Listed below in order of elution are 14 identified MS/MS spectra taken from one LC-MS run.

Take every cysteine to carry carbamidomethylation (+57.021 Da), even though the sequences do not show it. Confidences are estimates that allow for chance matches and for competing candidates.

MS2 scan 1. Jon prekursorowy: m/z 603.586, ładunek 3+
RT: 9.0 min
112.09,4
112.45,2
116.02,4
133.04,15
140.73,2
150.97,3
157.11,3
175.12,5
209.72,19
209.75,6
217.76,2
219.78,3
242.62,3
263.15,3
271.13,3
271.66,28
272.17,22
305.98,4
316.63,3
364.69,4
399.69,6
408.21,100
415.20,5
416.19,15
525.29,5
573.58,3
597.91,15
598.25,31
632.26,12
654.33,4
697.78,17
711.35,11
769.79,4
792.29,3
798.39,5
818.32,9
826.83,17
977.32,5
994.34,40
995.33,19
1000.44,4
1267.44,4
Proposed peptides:
#1 RGSNCGCSDSGENRPR | 99%
Ions assigned:
immonium R-NH3: 112.09
immonium C(cam): 133.04
y1-H2O: 157.11
y1: 175.12
y4-NH3++: 263.15
y4++: 271.66
y2: 272.17
b6++: 316.63
y6++: 364.69
y7-NH3++: 399.69
y7++: 408.21
b4: 415.20
y4-NH3: 525.29
precursor-NH3+++: 597.91
precursor-NH3+++ 13C: 598.25
b6: 632.26
y5-NH3: 654.33
y12++: 697.78
y6-NH3: 711.35
b7: 792.29
y7-NH3: 798.39
y15-NH3++: 818.32
y15++: 826.83
b9-NH3: 977.32
b9: 994.34
y9-NH3: 1000.44
b12: 1267.44

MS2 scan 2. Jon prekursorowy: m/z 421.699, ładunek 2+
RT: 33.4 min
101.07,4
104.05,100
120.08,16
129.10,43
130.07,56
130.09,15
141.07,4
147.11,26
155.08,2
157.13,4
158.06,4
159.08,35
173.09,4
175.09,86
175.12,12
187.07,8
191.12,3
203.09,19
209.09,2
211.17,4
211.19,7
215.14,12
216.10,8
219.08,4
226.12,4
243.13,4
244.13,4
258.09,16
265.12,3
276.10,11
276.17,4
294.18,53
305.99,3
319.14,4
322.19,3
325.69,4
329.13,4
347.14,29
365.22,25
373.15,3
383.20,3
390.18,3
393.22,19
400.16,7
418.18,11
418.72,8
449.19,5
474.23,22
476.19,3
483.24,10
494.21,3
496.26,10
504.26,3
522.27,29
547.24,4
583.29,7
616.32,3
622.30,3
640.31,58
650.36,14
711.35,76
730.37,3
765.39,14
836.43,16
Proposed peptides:
#1 MAGSMAFK | 99%
Ions assigned:
immonium M: 104.05
immonium F: 120.08
y1-H2O: 129.10
y1-NH3: 130.09
y1: 147.11
a2: 175.09
b2: 203.09
internal AGS: 216.10
internal SM: 219.08
internal GSM-H2O: 258.09
internal GSM: 276.10
y2-H2O: 276.17
y2: 294.18
a4: 319.14
b4-H2O: 329.13
b4: 347.14
y3: 365.22
y4: 496.26
y5: 583.29
y6-H2O: 622.30
y6: 640.31
y7: 711.35

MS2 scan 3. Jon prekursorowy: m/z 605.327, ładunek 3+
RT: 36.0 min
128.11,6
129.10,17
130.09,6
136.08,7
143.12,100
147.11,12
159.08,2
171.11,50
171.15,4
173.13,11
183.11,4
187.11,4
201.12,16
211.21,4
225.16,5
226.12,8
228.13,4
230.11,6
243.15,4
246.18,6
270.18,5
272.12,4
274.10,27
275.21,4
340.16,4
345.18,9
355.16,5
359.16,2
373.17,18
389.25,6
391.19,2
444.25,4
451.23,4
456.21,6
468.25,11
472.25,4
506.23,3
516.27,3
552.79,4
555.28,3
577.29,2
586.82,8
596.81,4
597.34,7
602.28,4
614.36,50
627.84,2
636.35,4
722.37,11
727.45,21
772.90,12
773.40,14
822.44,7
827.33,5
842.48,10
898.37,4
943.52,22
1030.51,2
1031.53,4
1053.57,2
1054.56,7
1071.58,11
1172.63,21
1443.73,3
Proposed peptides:
#1 AVVTGDVTQTDLPQNKK | 99%
Ions assigned:
y1-H2O: 129.10
y1-NH3: 130.09
a2: 143.12
y1: 147.11
internal TG: 159.08
b2: 171.11
internal VT-CO: 173.13
internal VT-H2O: 183.11
internal VT: 201.12
internal PQ: 226.12
internal TQ: 230.11
internal NK: 243.15
b3: 270.18
internal GDV: 272.12
internal TGD: 274.10
y2: 275.21
internal PQN: 340.16
internal VTGD: 373.17
y3: 389.25
internal PQNK: 468.25
y10++: 586.82
y5-NH3: 597.34
y5: 614.36
y11-NH3++: 627.84
y11++: 636.35
y13++: 722.37
y6: 727.45
y14++: 772.90
y14++ 13C: 773.40
y15++: 822.44
y7: 842.48
y8: 943.52
y9-H2O: 1053.57
y9-NH3: 1054.56
y9: 1071.58
y10: 1172.63
y13: 1443.73

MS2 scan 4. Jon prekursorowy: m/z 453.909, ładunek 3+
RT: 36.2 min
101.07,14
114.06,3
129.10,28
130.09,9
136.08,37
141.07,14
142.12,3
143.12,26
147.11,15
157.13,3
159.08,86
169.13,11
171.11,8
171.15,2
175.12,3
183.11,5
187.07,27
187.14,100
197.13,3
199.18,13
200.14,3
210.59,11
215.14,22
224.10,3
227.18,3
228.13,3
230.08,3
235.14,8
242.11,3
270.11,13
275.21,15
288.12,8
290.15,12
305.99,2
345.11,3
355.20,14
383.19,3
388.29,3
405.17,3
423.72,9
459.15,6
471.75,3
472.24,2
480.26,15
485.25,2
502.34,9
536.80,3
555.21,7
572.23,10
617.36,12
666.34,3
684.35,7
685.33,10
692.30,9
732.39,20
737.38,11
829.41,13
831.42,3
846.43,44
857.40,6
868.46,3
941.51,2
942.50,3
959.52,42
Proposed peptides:
#1 DATILNDDNIKK | 99%
Ions assigned:
y1-H2O: 129.10
y1-NH3: 130.09
y1: 147.11
a2: 159.08
b2: 187.07
internal TI-CO: 187.14
internal TI-H2O: 197.13
internal IL-CO: 199.18
internal LN-CO: 200.14
internal TI: 215.14
internal IL: 227.18
internal LN: 228.13
internal ND: 230.08
b3-H2O: 270.11
y2: 275.21
b3: 288.12
internal NDD: 345.11
b4-H2O: 383.19
y3: 388.29
y7++: 423.72
internal NDDN: 459.15
y8-NH3++: 471.75
y8++: 480.26
y4: 502.34
y9++: 536.80
y5: 617.36
y6: 732.39
y7-NH3: 829.41
y7: 846.43
y8-H2O: 941.51
y8: 959.52

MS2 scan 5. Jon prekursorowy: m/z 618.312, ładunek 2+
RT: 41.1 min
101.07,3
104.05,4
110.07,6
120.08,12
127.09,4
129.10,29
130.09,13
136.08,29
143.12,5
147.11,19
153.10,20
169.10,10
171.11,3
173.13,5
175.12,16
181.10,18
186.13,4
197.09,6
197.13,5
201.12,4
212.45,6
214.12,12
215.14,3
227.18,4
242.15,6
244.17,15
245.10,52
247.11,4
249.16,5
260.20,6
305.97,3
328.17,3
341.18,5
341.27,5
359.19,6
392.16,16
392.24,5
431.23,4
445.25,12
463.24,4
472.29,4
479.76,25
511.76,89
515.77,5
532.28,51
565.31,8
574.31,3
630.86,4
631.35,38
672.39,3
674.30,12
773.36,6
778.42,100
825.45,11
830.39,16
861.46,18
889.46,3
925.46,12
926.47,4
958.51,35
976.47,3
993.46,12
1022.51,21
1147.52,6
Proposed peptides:
#1 VNPM[+15.9949]FVSGNVR | 99%
Ions assigned:
immonium M: 104.05
immonium F: 120.08
y1: 175.12
a2: 186.13
b2-NH3: 197.09
b2: 214.12
internal PM[+15.9949]: 245.10
internal PM[+15.9949]F: 392.16
y8-CH4SO++: 431.23
y4: 445.25
y8++: 463.24
y9-CH4SO++: 479.76
y9++: 511.76
y5: 532.28
y6: 631.35
b7-H2O: 773.36
y7: 778.42
b8-H2O: 830.39
y8-CH4SO: 861.46
y8: 925.46
y9-CH4SO: 958.51
y9: 1022.51

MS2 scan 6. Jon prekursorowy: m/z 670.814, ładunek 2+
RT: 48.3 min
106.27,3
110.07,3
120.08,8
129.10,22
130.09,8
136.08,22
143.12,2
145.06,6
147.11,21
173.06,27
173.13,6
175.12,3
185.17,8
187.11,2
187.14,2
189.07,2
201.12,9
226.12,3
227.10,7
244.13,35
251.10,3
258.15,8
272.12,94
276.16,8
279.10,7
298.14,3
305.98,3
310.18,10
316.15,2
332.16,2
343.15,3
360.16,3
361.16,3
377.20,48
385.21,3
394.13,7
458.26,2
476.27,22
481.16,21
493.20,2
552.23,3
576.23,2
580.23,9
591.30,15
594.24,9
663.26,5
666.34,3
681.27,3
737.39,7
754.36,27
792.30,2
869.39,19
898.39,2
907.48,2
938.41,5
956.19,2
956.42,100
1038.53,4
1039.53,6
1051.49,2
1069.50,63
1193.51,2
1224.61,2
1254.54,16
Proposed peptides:
#1 DGVISDYDVTEK | 99%
Ions assigned:
y1-H2O: 129.10
y1-NH3: 130.09
immonium Y: 136.08
a2: 145.06
y1: 147.11
b2: 173.06
internal IS-CO: 173.13
internal IS: 201.12
a3: 244.13
internal DY-CO: 251.10
y2-H2O: 258.15
b3: 272.12
y2: 276.16
internal DY: 279.10
internal ISD-H2O: 298.14
internal ISD: 316.15
y3: 377.20
b4: 385.21
internal DYD: 394.13
y4-H2O: 458.26
y4: 476.27
internal SDYD: 481.16
y5: 591.30
y6: 754.36
y7: 869.39
y8-H2O: 938.41
y8: 956.42
y9-H2O: 1051.49
y9: 1069.50

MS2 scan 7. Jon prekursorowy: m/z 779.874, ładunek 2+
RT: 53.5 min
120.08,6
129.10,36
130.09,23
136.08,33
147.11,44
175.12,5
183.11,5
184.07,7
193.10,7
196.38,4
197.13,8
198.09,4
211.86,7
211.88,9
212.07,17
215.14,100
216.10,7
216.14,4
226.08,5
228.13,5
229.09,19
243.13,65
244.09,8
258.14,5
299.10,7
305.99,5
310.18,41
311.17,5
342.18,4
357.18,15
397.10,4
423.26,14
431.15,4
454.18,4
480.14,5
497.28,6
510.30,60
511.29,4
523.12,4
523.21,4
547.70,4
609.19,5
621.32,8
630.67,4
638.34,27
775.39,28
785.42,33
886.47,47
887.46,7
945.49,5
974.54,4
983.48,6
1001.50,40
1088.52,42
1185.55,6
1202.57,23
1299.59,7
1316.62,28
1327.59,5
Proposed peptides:
#1 LENNSDTFQSLYK | 99%
Ions assigned:
immonium F: 120.08
y1-H2O: 129.10
y1-NH3: 130.09
immonium Y: 136.08
y1: 147.11
internal QS-H2O: 198.09
a2: 215.14
internal QS: 216.10
internal EN-H2O: 226.08
internal NN: 229.09
b2: 243.13
internal EN: 244.09
y2: 310.18
b3: 357.18
y3: 423.26
internal NNSD: 431.15
y4: 510.30
y5-NH3: 621.32
y6: 785.42
y7: 886.47
y8-H2O: 983.48
y8: 1001.50
y9: 1088.52
y10-NH3: 1185.55
y10: 1202.57
y11-NH3: 1299.59
y11: 1316.62

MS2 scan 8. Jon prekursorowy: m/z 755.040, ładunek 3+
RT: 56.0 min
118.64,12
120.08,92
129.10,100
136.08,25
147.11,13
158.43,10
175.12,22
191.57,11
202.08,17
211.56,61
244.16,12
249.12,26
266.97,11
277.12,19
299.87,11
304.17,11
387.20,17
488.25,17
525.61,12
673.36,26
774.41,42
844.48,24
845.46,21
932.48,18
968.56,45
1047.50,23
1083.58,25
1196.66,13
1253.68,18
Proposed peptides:
#1 NSVSKEIEESIDSATGKTPDR | 90%
Ions assigned:
y1: 175.12
b2: 202.08
y3: 387.20
y4: 488.25
y6: 673.36
y7: 774.41
y8: 845.46
y9: 932.48
y10: 1047.50

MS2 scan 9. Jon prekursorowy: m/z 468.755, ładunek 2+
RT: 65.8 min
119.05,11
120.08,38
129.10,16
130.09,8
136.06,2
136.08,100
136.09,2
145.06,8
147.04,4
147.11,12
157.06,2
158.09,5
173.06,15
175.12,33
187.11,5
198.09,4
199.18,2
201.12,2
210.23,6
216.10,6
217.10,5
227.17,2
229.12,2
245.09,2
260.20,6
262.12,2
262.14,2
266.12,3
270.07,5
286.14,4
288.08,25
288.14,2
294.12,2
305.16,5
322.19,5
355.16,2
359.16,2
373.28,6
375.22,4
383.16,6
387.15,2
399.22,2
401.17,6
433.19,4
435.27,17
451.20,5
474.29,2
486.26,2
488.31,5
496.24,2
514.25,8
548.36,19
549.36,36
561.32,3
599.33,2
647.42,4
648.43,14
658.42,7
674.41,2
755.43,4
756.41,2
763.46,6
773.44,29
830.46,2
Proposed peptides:
#1 YDGLDLLK | 99%
Ions assigned:
y1-H2O: 129.10
y1-NH3: 130.09
immonium Y: 136.08
y1: 147.11
y2: 260.20
internal DGL: 286.14
y3: 373.28
internal GLDL: 399.22
internal DGLD: 401.17
y4: 488.31
y6: 658.42
y7-H2O: 755.43
y7-NH3: 756.41
y7: 773.44

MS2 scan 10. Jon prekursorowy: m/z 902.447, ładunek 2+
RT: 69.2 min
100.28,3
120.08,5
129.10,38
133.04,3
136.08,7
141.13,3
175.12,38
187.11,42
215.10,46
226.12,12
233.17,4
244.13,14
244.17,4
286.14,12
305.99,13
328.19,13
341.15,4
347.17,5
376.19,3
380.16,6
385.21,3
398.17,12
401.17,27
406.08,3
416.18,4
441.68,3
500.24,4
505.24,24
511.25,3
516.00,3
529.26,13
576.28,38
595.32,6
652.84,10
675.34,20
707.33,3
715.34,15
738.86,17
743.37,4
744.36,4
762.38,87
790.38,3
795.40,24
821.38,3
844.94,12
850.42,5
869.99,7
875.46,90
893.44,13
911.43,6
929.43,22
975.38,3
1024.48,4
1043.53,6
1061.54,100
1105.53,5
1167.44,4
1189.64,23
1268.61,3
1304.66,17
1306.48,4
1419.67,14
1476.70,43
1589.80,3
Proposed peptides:
#1 DVIGDDKWLSVAGTGDR | 99%
Ions assigned:
y1: 175.12
a2: 187.11
b2: 215.10
internal DK: 244.13
internal IGD: 286.14
b3: 328.19
y3: 347.17
b4: 385.21
internal IGDD: 401.17
internal GDDK: 416.18
b5: 500.24
y5: 505.24
y6: 576.28
y11++: 595.32
y12++: 652.84
y7: 675.34
y14++: 738.86
y8-H2O: 744.36
y8: 762.38
y15++: 795.40
y16++: 844.94
y9: 875.46
precursor-H2O++: 893.44
b8-H2O: 911.43
b8: 929.43
y10-H2O: 1043.53
y10: 1061.54
y11: 1189.64
y12: 1304.66
y14: 1476.70
y15: 1589.80

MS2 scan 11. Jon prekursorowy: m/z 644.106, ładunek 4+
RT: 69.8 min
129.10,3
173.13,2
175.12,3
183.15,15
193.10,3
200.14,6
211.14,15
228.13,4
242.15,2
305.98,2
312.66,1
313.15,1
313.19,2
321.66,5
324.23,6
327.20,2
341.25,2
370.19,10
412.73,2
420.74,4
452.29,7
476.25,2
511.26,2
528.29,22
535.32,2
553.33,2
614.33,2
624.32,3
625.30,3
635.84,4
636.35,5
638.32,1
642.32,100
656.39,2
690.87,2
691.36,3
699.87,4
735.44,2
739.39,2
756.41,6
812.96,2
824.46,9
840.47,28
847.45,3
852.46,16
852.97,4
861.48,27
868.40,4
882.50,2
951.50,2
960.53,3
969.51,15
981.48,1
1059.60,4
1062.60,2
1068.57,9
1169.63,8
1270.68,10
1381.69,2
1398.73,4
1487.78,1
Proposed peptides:
#1 ERIENPLPLLQTTVEPSKPQQR | 99%
Ions assigned:
y1: 175.12
internal PL-CO: 183.15
internal PL: 211.14
internal LQ: 242.15
b5-H2O++: 312.66
b5-NH3++: 313.15
internal PSK: 313.19
b5++: 321.66
internal LPL: 324.23
b6++: 370.19
y7++: 420.74
internal PLLQ: 452.29
y8-H2O++: 476.25
internal PLLQT: 553.33
a5: 614.33
b5-H2O: 624.32
b5-NH3: 625.30
y11++: 635.84
b5: 642.32
y5: 656.39
y12-H2O++: 690.87
y12-NH3++: 691.36
y12++: 699.87
y13++: 756.41
y14++: 812.96
a7: 824.46
y7: 840.47
b7: 852.46
y15-NH3++: 852.97
y15++: 861.48
y8-H2O: 951.50
y8: 969.51
b9: 1062.60
y9: 1068.57
y10: 1169.63
y11: 1270.68
y12: 1398.73
Looks chimeric with: NIVLTLNDSGLK (2+, m/z 643.87): b2 228.13, b3 327.20, y8 847.45, y9 960.53, y10 1059.60

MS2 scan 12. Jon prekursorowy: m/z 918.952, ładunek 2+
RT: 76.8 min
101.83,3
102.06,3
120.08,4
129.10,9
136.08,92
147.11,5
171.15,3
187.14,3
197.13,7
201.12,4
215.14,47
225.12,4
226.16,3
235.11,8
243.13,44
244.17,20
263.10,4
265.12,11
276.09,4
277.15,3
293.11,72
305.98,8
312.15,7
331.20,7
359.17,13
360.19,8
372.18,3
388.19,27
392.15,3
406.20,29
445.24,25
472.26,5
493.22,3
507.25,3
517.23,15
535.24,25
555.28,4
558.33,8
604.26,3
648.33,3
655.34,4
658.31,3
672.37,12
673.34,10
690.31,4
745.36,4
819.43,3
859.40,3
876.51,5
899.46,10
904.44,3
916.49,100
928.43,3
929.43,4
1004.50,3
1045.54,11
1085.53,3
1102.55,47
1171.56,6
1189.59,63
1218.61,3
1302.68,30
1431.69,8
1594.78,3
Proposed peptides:
#1 EIYELSGEPFNINSPK | 99%
Ions assigned:
a1: 102.06
immonium F: 120.08
y1-H2O: 129.10
immonium Y: 136.08
y1: 147.11
internal LS: 201.12
a2: 215.14
b2-H2O: 225.12
y2-H2O: 226.16
b2: 243.13
y2: 244.17
internal YE-CO: 265.12
internal IY: 277.15
internal YE: 293.11
y3: 331.20
internal PFN: 359.17
b3-H2O: 388.19
b3: 406.20
y4: 445.24
internal PFNI: 472.26
a4: 507.25
b4-H2O: 517.23
b4: 535.24
y5: 558.33
b5: 648.33
y6-NH3: 655.34
y6: 672.37
y7: 819.43
y8-NH3: 899.46
y8: 916.49
y9: 1045.54
y10-NH3: 1085.53
y10: 1102.55
y11-H2O: 1171.56
y11: 1189.59
y12: 1302.68
y14: 1594.78

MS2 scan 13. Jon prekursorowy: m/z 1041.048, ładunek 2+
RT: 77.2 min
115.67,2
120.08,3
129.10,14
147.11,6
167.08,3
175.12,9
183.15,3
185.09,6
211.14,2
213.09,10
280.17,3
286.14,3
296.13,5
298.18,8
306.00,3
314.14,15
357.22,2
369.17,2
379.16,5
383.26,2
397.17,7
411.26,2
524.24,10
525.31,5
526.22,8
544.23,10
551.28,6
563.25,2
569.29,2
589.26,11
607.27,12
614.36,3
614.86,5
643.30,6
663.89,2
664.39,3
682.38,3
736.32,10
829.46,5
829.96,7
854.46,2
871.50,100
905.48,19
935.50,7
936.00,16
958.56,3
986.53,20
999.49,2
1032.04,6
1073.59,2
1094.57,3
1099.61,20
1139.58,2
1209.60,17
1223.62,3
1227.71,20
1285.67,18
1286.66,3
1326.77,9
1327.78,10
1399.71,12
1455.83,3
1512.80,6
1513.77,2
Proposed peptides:
#1 DGVPSIINPDDKAGLEEAIK | 90%
Ions assigned:
y1-H2O: 129.10
y1: 147.11
b4: 369.17
b6-H2O: 551.28
b6: 569.29
b7: 682.38
y17++: 905.48
y9: 958.56
precursor-H2O++: 1032.04
y10: 1073.59
y12: 1285.67
y13: 1399.71
y14: 1512.80

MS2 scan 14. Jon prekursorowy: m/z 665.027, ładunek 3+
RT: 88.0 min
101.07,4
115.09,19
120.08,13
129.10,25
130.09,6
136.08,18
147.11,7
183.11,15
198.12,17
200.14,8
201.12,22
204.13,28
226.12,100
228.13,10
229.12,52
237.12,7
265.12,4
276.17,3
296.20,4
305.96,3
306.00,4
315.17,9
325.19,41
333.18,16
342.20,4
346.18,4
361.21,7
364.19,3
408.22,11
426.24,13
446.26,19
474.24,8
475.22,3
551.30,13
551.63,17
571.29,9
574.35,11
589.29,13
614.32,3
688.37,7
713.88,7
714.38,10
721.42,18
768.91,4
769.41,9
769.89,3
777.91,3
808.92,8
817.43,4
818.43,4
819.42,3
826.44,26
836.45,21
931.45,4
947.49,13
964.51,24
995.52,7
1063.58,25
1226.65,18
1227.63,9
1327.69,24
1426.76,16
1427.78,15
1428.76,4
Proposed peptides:
#1 LDIPQVTYVQDFKIEGK | 99%
Ions assigned:
immonium Q: 101.07
immonium F: 120.08
y1-H2O: 129.10
y1-NH3: 130.09
immonium Y: 136.08
y1: 147.11
internal PQ-CO: 198.12
internal QV-CO: 200.14
a2: 201.12
y2: 204.13
internal PQ: 226.12
internal QV: 228.13
b2: 229.12
internal TY-CO: 237.12
internal TY: 265.12
internal FK: 276.17
y3-H2O: 315.17
internal PQV: 325.19
y3: 333.18
b3: 342.20
internal VTY-H2O: 346.18
y6++: 361.21
internal VTY: 364.19
internal PQVT: 426.24
y4: 446.26
y8-NH3++: 474.24
y14+++: 551.30
y14+++ 13C: 551.63
y5: 574.35
internal PQVTY: 589.29
internal PQVTYV: 688.37
y12++: 713.88
y12++ 13C: 714.38
y6: 721.42
y13-H2O++: 768.91
y13-NH3++: 769.41
y13++: 777.91
y14-H2O++: 817.43
y7-NH3: 819.42
y14++: 826.44
y7: 836.45
y8-NH3: 947.49
y8: 964.51
y9: 1063.58
y10: 1226.65
y11: 1327.69
y12: 1426.76

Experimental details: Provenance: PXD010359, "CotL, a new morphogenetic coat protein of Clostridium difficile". The sample was obtained from Clostridioides difficile 630. Spore protein pellets in 8 M urea/100 mM NH4HCO3, sonicated, reduced (TCEP), alkylated (iodoacetamide), digested with Lys-C then trypsin, C18 desalted; nLC-1000 coupled to Q Exactive HF, DDA. The protease here was trypsin. Acquisition details: instrument Q Exactive HF, fragmentation HCD.